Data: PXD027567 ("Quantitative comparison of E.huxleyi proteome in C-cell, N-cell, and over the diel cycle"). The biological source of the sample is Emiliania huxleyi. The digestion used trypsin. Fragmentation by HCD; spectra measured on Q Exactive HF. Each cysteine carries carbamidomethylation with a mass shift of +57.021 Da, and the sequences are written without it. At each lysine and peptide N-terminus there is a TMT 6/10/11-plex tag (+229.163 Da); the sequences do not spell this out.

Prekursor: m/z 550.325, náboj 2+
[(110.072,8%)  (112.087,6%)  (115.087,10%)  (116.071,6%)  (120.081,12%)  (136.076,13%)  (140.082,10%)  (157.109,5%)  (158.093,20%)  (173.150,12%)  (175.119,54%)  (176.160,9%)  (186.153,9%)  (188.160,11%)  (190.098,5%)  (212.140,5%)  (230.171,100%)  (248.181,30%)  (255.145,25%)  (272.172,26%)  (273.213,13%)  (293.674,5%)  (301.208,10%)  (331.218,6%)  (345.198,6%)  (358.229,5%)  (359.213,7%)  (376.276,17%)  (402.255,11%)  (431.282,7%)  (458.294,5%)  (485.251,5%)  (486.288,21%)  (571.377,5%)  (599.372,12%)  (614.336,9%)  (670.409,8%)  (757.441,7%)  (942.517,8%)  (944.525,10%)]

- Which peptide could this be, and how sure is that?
  AGQIASAPR (99%)

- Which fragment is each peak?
  tag ion at 230.171 | y1 at 175.119 | y2 at 272.172 | y2-NH3 at 255.145 | b3 at 486.288 | y1-NH3 at 158.093 | a1 at 273.213 | b4 at 599.372 | b1 at 301.208 | b5 at 670.409 | b6 at 757.441 | imm. R-NH3 at 112.087 | a3 at 458.294 | b2 at 358.229 | a4 at 571.377 | y1-H2O at 157.109

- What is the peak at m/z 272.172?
  m/z 272.172 is labelled y2, which refers to the last 2 residues (PR), charge 1+.

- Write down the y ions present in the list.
  y1 and y2.

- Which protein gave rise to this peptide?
  Photosystem I iron-sulfur center (psaC, Q4G3C1), residues 36 to 44.

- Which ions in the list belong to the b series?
  b1, b2, b3, b4, b5 and b6.